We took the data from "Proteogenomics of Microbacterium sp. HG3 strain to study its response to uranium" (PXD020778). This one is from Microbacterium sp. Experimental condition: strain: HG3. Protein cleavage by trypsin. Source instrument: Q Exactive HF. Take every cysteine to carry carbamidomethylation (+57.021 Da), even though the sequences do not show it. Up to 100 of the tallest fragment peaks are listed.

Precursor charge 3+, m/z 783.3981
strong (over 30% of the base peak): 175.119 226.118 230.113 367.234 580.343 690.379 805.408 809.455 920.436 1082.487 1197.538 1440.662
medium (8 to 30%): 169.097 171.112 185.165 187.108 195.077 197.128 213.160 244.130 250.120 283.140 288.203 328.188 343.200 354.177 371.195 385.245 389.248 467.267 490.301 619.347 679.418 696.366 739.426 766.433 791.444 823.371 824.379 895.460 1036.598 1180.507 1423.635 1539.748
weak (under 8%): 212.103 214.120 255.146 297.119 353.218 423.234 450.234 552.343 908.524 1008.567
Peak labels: y_1 175.119; y_2 288.203; y_3 389.248; y_4 490.301; y_5 619.347; y_6 690.379; y_7 805.408; y_8 920.436; y_10 1197.538; y_13 1440.662; y_14 1539.748; b_2 230.113; b_7 696.366; b_8 809.455; b_9 908.524; y_10-NH3 1180.507; y_13-NH3 1423.635; b_2-H2O 212.103; b_8-H2O 791.444; internal-SV-H2O 169.097; internal-LV-CO 185.165; internal-SV 187.108; internal-LV 213.160; internal-VN 214.120; internal-QP 226.118; internal-VGS 244.130; internal-PQG 283.140; internal-VGSV 343.200; internal-QPQ 354.177; internal-PQGALL 580.343
Hits:
  TQPQGALLVGSVNYDDAETTIR [confident]
Elemental formula: C100H162N28O37; Error: +2.9 ppm; Matched intensity: 68%; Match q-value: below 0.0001; Precursor neutral mass: 2347.172 Da